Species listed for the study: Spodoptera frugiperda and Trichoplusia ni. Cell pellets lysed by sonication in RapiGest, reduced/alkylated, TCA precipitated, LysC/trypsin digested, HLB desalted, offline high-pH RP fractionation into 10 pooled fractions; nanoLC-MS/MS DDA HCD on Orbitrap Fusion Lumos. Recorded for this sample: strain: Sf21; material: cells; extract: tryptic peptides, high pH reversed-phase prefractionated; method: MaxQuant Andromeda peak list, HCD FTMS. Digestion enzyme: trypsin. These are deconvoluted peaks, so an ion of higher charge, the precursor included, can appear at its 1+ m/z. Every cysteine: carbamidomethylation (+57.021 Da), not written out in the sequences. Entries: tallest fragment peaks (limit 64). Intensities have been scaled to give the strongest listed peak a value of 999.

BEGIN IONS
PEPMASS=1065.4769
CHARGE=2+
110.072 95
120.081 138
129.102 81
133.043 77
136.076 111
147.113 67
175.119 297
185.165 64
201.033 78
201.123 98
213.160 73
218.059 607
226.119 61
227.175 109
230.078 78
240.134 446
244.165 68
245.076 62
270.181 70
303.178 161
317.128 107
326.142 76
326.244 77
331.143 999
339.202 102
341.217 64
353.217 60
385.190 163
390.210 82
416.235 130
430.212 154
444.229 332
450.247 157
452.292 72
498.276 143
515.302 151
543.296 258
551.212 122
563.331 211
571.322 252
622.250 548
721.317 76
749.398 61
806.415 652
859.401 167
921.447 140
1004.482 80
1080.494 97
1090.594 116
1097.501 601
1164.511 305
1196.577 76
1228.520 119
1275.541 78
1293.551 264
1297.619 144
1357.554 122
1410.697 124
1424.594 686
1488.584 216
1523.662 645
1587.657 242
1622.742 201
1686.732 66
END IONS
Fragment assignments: y1+ +R (175.119); y2+ +Q (303.178); y3+ +F (450.247); y4+ +L (563.331); y6+ +GE (749.398); y7+ +G (806.415); y8+ +D (921.447); y10+ +CM(ox) (1228.520); y11+ +E (1357.554); y12+ +M (1488.584); y13+ +V (1587.657); y14+ +V (1686.732); b2+ +GC (218.059); b3+ +L (331.143); b4+ +L (444.229); b5+ +V (543.296); y9-CH4SO+ (1004.482); y10-CH4SO+ (1164.511); y11-CH4SO+ (1293.551); y12-CH4SO+ (1424.594); y13-CH4SO+ (1523.662); y14-CH4SO+ (1622.742); a4+ (416.235); a5+ (515.302); internal-DGG (230.078); internal-LLV (326.244); F immonium (120.081); C(cam) immonium (133.043)
Potential peptides:
1. GCLLVVMECM(ox)DGGELFQR (high)
Modifications: oxidation on M10
Theoretical neutral mass: 2128.9414 Da
Precursor mass error: -1.0 ppm
Explained intensity: 60%
Cleavages seen: 14 of 17
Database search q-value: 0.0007
Neutral mass: 2128.939 Da